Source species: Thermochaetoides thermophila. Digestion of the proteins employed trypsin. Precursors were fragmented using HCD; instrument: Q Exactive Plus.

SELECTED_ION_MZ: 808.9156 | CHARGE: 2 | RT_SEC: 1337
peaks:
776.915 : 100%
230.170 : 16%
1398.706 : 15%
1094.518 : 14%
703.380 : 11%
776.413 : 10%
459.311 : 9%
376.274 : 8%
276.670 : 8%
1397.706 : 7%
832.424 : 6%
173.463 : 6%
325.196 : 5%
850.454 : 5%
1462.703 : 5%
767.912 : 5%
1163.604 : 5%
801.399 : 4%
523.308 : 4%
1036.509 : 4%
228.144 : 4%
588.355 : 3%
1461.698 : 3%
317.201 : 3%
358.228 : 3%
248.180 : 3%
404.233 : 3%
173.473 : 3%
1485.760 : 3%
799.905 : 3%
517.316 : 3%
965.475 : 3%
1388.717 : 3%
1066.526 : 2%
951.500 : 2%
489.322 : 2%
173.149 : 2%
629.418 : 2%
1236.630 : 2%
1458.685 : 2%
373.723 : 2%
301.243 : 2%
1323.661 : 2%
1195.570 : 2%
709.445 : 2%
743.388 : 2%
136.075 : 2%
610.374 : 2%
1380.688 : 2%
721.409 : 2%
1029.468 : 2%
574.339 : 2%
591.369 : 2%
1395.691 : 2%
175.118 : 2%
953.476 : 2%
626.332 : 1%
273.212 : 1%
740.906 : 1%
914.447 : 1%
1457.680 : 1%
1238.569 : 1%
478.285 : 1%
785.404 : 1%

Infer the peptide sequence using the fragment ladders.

Precursor m/z = 808.9156, charge = 2+, neutral mass = 1615.817 Da.

y-ion series, C-terminus onward, starting at 19.018 (water plus a proton):
y1 376.274: +357.256 = K(+229.16)
y2 523.308: +147.034 = M(+15.99)
y4 785.404: +262.096 = a gap that may be D + F, or M + M (this step gives no order)
y5 914.447: +129.043 = E
y6 1029.468: +115.021 = D
From the last y ion up to MH+: 587.36 = residues not identified by this step

b ladder, read from the N-terminal end, beginning with a proton (1.007):
b1 317.201: +316.194 = S with the terminal +229.16
b2 404.233: +87.032 = S
b3 517.316: +113.083 = L/I
b4 588.355: +71.039 = A
b5 703.380: +115.025 = D
b6 832.424: +129.044 = E
b8 1094.518: +262.094 = a gap that may be D + F, or M + M (this step gives no order)
Between the last b ion and the whole peptide (MH+ - H2O): 504.30 = a gap that may be K(+229.16) + M(+15.99) (this step gives no order)

The steps fix (tmt)-SSLADE[262.094 Da]M(ox)K(tmt), where a mass stands for residues that they leave open. I and L are not distinguished.

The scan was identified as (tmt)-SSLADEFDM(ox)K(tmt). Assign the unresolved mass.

262.094 = FD (calculated 262.095)
The peptide's calculated mass is 1615.817 Da.

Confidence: 99%
Ions assigned: p-CH4SO^2+ 776.915, whole tag 230.170, b8 1094.518, b5 703.380, y2-CH4SO 459.311, y1 376.274, b6 832.424, y5-CH4SO 850.454, y2 523.308, y7-CH4SO 1036.509, b4 588.355, b1 317.201, b2 404.233, p-H2O^2+ 799.905, b3 517.316, y6-CH4SO 965.475, a8 1066.526, a3 489.322, y9-CH4SO 1236.630, y4-CH4SO 721.409, y6 1029.468, y3-CH4SO 574.339, y5 914.447, y4 785.404